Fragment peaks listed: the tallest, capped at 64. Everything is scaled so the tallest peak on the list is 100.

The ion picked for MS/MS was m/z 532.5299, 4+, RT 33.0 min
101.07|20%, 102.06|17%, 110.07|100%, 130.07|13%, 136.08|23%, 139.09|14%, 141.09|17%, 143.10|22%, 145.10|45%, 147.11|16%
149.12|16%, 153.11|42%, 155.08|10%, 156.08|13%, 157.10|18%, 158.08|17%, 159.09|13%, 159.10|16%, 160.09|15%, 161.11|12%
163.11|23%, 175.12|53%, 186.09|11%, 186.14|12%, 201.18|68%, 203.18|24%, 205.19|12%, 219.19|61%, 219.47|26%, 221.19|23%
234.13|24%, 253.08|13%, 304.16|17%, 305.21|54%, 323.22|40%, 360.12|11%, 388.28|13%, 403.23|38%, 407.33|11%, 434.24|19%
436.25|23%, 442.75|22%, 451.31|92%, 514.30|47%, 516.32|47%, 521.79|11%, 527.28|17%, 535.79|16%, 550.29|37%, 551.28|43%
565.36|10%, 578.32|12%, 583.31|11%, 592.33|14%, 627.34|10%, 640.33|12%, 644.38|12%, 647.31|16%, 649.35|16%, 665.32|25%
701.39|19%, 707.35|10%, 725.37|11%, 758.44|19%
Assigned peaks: 175.12 y1 | 304.16 y2 | 403.23 y3 | 516.32 y4 | 644.38 y5 | 701.39 y6 | 442.75 b5²⁺ | 535.79 b6²⁺ | 592.33 b7²⁺ | 649.35 b8²⁺ | 627.34 y5-NH3 | 434.24 b5-NH3²⁺ | 527.28 b6-NH3²⁺ | 640.33 b8-H2O²⁺ | 551.28 internal-VHQW | 101.07 immonium Q | 102.06 immonium E | 110.07 immonium H | 159.09 immonium W
Peptide candidates:
#1 (itraq8)-QSVHQWLNEGQLVER (prob. 0.90)
Mods: an iTRAQ 8-plex tag on the N-terminus; Elemental formula: C86[13C]7H147N28[15N]O28; Error: -12.7 ppm; Share of listed intensity explained: 32%; Cleavages seen: 10 of 14; Taxon: Penaeus vannamei; Neutral mass: 2126.090 Da

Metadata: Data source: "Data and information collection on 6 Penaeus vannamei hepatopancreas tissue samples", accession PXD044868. The sample analysed here came from Penaeus vannamei. The sample: material: hepatopancreas; treatment: white spot syndrome virus infection; time: 12 h post infection. The peptides come from proteins digested with trypsin. The experiment used Q Exactive HF as its mass spectrometer.